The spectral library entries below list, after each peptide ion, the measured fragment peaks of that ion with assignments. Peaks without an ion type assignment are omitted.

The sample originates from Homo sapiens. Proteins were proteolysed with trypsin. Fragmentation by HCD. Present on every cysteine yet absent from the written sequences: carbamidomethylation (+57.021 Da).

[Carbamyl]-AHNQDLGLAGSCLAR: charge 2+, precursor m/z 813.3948
(158.092,2.9%) y(1)-NH3 / (175.119,32.1%) y(1) / (224.114,15.1%) a(2) / (234.098,5.1%) b(2)-H2O / (243.108,6.8%) int. NQ / (246.155,7.0%) y(2) / (252.109,100.0%) b(2) / (338.157,7.1%) a(3) / (349.124,13.9%) b(3)-NH3 / (358.135,6.9%) int. NQD /
(359.241,4.4%) y(3) / (366.151,27.1%) b(3) / (380.169,5.2%) int. HNQ / (477.185,5.8%) b(4)-NH3 / (494.213,6.1%) b(4) / (495.193,11.7%) int. HNQD / (519.273,5.1%) y(4) / (592.210,11.0%) b(5)-NH3 / (606.303,7.3%) y(5) / (609.234,16.9%) b(5) /
(663.324,30.4%) y(6) / (722.323,6.0%) b(6) / (734.361,41.2%) y(7) / (747.857,7.5%) y(14)-NH3++ / (756.372,20.8%) y(14)++ / (779.341,10.2%) b(7) / (804.879,4.9%) prec-NH3++ / (805.386,7.7%) prec-NH3++ isotope / (847.443,16.8%) y(8) / (904.466,79.7%) y(9) /
(1017.549,52.9%) y(10) / (1132.576,38.0%) y(11) / (1242.626,2.7%) y(12)-H2O / (1243.616,12.1%) y(12)-NH3 / (1260.635,34.0%) y(12) / (1374.678,50.1%) y(13)
Estimated confidence: high